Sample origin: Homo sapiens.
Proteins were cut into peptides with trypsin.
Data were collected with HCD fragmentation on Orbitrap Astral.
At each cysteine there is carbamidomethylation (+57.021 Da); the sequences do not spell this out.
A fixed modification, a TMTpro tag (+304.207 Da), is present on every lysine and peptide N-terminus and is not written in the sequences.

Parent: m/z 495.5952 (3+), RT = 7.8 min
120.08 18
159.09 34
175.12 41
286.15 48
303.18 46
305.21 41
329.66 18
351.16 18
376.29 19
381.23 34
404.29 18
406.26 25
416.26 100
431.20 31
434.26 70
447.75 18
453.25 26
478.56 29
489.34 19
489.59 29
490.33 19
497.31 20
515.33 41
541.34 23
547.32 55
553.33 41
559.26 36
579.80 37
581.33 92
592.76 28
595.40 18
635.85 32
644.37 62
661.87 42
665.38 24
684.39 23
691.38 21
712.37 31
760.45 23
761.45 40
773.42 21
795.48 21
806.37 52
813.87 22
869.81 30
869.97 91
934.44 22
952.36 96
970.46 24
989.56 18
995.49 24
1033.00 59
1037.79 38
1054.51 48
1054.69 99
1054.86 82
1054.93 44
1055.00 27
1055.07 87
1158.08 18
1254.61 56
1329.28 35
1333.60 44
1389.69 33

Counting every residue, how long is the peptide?
Residues: 9.

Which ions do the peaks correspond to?
* 175.12 = y1 +R
* 303.18 = y2 +Q
* 416.26 = y3 +I
* 515.33 = y4 +V
* 644.37 = y5 +E
* 773.42 = y6 +E
* 434.26 = b1 +E
* 581.33 = b2 +F
* 712.37 = b3 +M
* 970.46 = b5 +EE
* 286.15 = y2-NH3
* 406.26 = a1
* 553.33 = a2
* 489.59 = precursor-H2O+++
* 120.08 = F immonium
* 305.21 = intact tag

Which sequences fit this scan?
- EFMEEVIQR - confident

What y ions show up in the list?
y1, y2, y3, y4, y5 and y6.